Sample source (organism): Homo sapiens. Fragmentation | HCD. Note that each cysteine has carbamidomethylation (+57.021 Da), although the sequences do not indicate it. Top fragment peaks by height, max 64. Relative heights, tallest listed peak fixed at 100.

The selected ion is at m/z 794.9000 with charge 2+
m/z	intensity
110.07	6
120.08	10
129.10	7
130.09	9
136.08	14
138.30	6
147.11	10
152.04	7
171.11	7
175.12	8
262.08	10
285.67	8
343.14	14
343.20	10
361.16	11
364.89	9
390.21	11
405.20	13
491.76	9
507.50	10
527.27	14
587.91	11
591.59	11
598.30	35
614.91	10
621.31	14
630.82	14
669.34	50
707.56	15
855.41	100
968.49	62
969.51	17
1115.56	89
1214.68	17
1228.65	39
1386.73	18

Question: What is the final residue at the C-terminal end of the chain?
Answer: R, arginine.

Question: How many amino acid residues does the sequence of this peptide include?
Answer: 14 residues.

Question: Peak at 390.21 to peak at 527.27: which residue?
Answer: Gap 137.06: histidine (H), residue mass 137.06.

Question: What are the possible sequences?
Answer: MASALFIWAAHTNR
Est. probability: 0.90

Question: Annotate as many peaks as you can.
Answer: 110.07 H immonium, 120.08 F immonium, 175.12 y1, 343.14 b4-H2O, 343.20 int. ASAL, 361.16 b4, 390.21 y3, 527.27 y4, 598.30 y5, 621.31 b6, 669.34 y6, 855.41 y7, 968.49 y8, 1115.56 y9, 1228.65 y10, 1386.73 y12